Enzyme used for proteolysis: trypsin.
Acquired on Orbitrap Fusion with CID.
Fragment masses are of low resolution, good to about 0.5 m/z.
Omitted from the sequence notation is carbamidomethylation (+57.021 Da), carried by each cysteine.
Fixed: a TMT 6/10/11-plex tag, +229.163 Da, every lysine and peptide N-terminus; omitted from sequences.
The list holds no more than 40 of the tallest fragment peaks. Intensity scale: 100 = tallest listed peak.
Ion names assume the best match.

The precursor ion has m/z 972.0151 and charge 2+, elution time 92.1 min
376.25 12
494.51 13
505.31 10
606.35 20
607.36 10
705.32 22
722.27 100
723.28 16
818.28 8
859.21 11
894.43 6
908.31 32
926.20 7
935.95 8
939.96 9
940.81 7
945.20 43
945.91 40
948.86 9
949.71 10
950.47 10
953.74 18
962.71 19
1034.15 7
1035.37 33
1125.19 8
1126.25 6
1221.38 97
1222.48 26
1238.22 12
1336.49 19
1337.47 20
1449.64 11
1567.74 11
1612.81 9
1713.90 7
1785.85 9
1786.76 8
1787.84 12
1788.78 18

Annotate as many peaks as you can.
[(376.25, "y1"), (505.31, "y2"), (606.35, "y3"), (705.32, "y4"), (818.28, "y5"), (1035.37, "y7"), (1221.38, "y9"), (1336.49, "y10"), (1449.64, "y11"), (1612.81, "y12"), (722.27, "b4"), (908.31, "b6"), (1125.19, "b8"), (1337.47, "b10"), (1567.74, "b12"), (962.71, "p-H2O 2+"), (723.28, "b4 13C"), (1126.25, "b8 13C"), (1222.48, "y9 13C")]

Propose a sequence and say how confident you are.
TYLDGEGCIVTEK
P(correct): 99%

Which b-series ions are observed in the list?
b4, b6, b8, b10 and b12.

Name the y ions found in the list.
y1, y2, y3, y4, y5, y7, y9, y10, y11 and y12.

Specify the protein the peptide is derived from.
DNA polymerase delta subunit 3 (POLD3, Q15054), residues 391 to 403.

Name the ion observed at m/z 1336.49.
m/z 1336.49, ion y10, the last 10 residues (DGEGCIVTEK), charge 1+.